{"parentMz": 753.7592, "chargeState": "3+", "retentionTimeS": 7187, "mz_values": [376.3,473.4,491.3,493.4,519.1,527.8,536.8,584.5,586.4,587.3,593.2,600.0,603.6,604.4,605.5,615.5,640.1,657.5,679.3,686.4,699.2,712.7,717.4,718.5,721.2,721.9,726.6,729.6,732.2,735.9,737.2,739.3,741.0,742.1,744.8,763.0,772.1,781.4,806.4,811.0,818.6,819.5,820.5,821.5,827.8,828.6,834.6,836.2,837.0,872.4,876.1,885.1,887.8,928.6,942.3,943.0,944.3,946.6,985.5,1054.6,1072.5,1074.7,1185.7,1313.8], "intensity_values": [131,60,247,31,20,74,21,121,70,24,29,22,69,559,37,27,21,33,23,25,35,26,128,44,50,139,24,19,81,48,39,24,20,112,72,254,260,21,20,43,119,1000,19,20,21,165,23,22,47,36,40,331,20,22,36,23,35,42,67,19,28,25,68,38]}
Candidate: [+229.1629]-EQQEQLSLQQTIIDK[+229.1629]
Est. probability: 99%
Modifications: a TMT 6/10/11-plex tag on the N-terminus and a TMT 6/10/11-plex tag on K15; Monoisotopic mass: 2258.2524 Da; Intensity explained: 73%; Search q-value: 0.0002; From protein: TRAF family member-associated NF-kappa-B activator (TANK, Q92844); Position in protein: 43-57; Organism: Homo sapiens
Peak assignments: {"y(1)+": 376.3, "y(2)-H2O+": 473.4, "y(2)+": 491.3, "b(7)++": 536.8, "b(8)-H2O++": 584.5, "y(3)-H2O+": 586.4, "y(3)+": 604.4, "y(3)+ iso1": 605.5, "b(3)+": 615.5, "b(9)++": 657.5, "y(4)+": 717.4, "y(4)+ iso1": 718.5, "b(11)-H2O++": 763.0, "b(11)++": 772.1, "y(5)+": 818.6, "b(12)-H2O++": 819.5, "b(12)++": 828.6, "b(5)+": 872.4, "b(13)++": 885.1, "y(6)-H2O+": 928.6, "y(6)+": 946.6, "b(6)+": 985.5, "b(7)+": 1072.5, "y(7)+": 1074.7, "b(8)+": 1185.7, "b(9)+": 1313.8}

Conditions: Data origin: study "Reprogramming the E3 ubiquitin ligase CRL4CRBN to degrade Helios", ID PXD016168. The sample was prepared from Homo sapiens. The sample: run type: fraction series; strain: Jurkat; material: cells; health: T-cell acute lymphoblastic leukemia cell line; time: 4 hours; tmt channels: vehicle (DMSO) x3, ALV1 1 µM, ALV2 1 µM; fraction: 9. Protein digestion was performed with trypsin. Instrument: Orbitrap Fusion Lumos, CID. The fragment scans are low resolution (about ±0.5 m/z).